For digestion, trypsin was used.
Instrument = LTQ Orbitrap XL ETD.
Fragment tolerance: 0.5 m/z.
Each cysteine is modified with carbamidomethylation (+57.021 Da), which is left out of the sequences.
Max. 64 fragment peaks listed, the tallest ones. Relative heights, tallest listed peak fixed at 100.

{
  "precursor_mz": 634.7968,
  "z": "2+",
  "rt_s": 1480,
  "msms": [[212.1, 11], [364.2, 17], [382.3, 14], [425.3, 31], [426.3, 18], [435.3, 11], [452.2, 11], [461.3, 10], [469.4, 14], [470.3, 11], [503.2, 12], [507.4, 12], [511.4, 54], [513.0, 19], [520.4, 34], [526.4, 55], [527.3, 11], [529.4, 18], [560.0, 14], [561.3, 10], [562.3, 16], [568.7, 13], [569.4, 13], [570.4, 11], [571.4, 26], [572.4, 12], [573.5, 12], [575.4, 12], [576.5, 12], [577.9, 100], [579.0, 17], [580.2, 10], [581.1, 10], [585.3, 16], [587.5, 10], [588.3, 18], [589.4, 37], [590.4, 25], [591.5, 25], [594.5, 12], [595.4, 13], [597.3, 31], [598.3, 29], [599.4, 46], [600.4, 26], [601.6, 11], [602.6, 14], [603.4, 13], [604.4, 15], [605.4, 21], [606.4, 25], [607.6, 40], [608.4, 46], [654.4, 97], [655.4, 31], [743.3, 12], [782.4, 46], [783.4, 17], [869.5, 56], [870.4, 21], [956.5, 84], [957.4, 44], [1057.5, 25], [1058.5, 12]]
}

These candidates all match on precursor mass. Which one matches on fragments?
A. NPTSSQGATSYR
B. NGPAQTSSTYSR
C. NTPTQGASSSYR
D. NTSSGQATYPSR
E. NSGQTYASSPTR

A
b and y ion matches: 13 for A, 5 for B, 6 for C, 3 for D and 1 for E.

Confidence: very strong, 99%
Labelled peaks:
577.9  y11++
654.4  y6
956.5  y9
869.5  y8
526.4  y4
782.4  y7
957.4  y9 iso1
597.3  y5
425.3  y3
655.4  y6 iso1
1057.5  y10
870.4  y8 iso1
529.4  y10++
783.4  y7 iso1
1058.5  y10 iso1
743.3  b8
527.3  y4 iso1
212.1  b2
435.3  y8++